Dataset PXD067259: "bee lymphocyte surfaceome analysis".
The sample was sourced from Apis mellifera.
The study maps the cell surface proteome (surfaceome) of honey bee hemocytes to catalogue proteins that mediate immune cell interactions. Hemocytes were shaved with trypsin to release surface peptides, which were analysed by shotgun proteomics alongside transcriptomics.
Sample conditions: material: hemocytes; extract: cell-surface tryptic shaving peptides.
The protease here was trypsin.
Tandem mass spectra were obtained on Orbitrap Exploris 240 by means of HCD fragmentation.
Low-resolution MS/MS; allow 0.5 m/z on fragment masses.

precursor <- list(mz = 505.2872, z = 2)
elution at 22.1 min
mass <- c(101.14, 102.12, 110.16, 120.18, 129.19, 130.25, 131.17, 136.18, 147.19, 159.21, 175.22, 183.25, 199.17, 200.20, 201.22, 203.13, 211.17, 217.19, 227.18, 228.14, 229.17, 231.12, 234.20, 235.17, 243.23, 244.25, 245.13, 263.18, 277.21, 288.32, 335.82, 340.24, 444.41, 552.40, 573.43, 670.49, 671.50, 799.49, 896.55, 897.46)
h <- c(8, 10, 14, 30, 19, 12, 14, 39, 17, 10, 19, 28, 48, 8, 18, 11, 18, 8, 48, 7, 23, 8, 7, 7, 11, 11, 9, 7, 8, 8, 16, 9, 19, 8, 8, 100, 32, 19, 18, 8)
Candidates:
1. IPEPEGVLR | almost certain, 99%
Formula: C45H76N12O14; Monoisotopic mass: 1008.5604 Da; Mass error: -0.5 ppm; Protein's organism: Apis mellifera
Peak assignments: 175.22 [y1]; 288.32 [y2]; 444.41 [y4]; 573.43 [y5]; 670.49 [y6]; 335.82 [y6++]; 799.49 [y7]; 896.55 [y8]; 211.17 [b2]; 340.24 [b3]; 183.25 [a2]; 671.50 [y6 13C]; 897.46 [y8 13C]